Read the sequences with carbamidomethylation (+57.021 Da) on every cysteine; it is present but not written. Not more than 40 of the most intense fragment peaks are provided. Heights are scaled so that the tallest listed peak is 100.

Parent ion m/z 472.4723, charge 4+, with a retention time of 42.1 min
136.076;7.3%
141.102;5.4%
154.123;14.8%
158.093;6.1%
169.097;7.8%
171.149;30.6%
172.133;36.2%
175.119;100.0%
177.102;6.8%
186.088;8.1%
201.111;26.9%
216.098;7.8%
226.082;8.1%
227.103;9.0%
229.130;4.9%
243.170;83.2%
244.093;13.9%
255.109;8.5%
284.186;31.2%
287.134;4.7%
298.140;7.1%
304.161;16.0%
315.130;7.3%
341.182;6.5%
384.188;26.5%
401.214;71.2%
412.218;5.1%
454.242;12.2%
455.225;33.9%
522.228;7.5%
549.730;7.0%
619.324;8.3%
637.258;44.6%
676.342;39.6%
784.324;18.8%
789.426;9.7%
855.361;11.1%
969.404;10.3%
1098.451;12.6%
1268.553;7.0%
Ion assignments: y1 (175.12), y2 (304.16), y3 (401.21), y3²⁺ (201.11), y5 (619.32), y6 (676.34), y7 (789.43), b4 (522.23), b5 (637.26), b6 (784.32), b7 (855.36), b8 (969.40), b9 (1098.45), b9²⁺ (549.73), b11 (1268.55), y1-NH3 (158.09), y2-NH3 (287.13), y3-NH3 (384.19), y4-H2O (454.24), y4-NH3 (455.23), b2-NH3 (255.11), int AP-CO (141.10), int AP (169.10), int AN (186.09), int NE-CO (216.10), int NE-H2O (226.08), int PE (227.10), int NE (244.09), int APE (298.14), int ANE (315.13), Y immonium (136.08)
Proposed sequence: DRYSDFANEIGFAPER, probability 0.99
Calculated mass: 1885.8595 Da
Intensity explained: 72%
Cleavages seen: 11 of 15
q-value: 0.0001
Protein: Type IV major pilin protein PilA (pilA, Q59589)
Residues: 67-82
Organism: Myxococcus xanthus
Observed mass: 1885.860 Da

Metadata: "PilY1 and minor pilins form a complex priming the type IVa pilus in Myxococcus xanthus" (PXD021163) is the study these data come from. Sampled organism(s): Myxococcus xanthus DK 1622. Protein digestion was performed with trypsin. MS instrument: Q Exactive.